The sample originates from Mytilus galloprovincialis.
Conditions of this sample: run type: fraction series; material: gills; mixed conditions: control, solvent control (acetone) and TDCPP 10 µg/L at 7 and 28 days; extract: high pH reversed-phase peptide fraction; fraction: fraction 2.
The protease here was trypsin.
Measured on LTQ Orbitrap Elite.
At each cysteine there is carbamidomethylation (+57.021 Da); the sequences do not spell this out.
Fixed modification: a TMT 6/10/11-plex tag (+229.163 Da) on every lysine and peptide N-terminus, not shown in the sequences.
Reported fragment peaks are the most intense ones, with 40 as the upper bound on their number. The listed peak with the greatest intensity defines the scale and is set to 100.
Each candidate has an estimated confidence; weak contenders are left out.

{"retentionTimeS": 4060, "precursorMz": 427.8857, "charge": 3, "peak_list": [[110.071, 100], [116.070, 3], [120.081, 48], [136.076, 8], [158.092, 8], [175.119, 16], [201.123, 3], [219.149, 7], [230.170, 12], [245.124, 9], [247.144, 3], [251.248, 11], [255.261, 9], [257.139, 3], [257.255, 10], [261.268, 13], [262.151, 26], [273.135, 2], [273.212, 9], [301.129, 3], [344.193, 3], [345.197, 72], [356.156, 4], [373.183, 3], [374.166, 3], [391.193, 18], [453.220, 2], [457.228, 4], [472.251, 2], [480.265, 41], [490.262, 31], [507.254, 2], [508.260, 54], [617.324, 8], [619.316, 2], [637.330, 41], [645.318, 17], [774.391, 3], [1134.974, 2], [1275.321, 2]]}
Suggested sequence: DYHFVESR, very strong, 99%
Modifications: only the fixed ones | Chemical formula: C55[13C]4H85N14[15N]O17 | Explained intensity: 87% | Source protein: Disks large protein 1 (MGAL_10B041582, A0A8B6ENN7) | Position in protein: 646-653 | Species: Mytilus galloprovincialis | Observed mass: 1280.635 Da | Order not fixed by the main ion series: none
Assignments:
  110.071 immonium H
  120.081 immonium F
  136.076 immonium Y
  158.092 y1-17
  175.119 y1
  219.149 FV-28 internal
  230.170 intact tag
  245.124 y2-17
  247.144 FV internal
  262.151 y2
  273.135 YH-28 internal
  301.129 YH internal
  345.197 b1
  373.183 y3-18
  374.166 y3-17
  391.193 y3
  472.251 y4-18
  480.265 a2
  490.262 y4
  508.260 b2
  617.324 a3
  619.316 y5-18
  637.330 y5
  645.318 b3
  774.391 y6